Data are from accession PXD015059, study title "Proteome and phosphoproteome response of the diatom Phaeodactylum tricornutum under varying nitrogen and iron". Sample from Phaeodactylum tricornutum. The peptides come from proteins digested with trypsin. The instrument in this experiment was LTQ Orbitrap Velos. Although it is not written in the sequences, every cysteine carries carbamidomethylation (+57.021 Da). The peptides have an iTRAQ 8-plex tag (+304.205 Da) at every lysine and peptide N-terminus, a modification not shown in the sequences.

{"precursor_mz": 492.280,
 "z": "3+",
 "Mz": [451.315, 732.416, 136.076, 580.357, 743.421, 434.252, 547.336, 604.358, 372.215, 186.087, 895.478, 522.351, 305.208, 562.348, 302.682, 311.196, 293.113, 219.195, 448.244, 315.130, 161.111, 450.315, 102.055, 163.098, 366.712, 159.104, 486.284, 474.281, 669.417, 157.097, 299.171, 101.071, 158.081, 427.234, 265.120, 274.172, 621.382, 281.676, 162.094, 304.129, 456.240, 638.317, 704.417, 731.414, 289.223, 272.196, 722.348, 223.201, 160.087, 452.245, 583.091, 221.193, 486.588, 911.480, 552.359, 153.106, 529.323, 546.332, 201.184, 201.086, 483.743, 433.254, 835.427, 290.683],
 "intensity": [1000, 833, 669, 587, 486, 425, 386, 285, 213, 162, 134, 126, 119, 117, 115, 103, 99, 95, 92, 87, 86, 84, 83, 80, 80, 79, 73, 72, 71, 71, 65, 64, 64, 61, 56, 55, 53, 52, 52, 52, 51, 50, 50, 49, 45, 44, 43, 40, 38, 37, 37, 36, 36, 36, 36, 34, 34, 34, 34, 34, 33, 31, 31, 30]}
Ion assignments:
451.315,y1
580.357,y2
290.683,y2^2
743.421,y3
372.215,y3^2
434.252,b1
547.336,b2
604.358,b3
732.416,b4
895.478,b5
562.348,y2-H2O
281.676,y2-H2O^2
427.234,y4-H2O^2
911.480,y5-NH3
456.240,y5-NH3^2
529.323,b2-H2O
704.417,a4
186.087,int GQ
293.113,int YE
299.171,int LGQ
101.071,imm. Q
102.055,imm. E
136.076,imm. Y
Possible identities: {"ELGQYEK": "99%"}
Molecular formula: C52[13C]14H107N15[15N]2O20
Calculated mass: 1473.8289 Da
From protein: Uncharacterized protein (PTTT1_LOCUS416, A0A8J9SWS6)
Residues: 107-113
Order taken from the database: none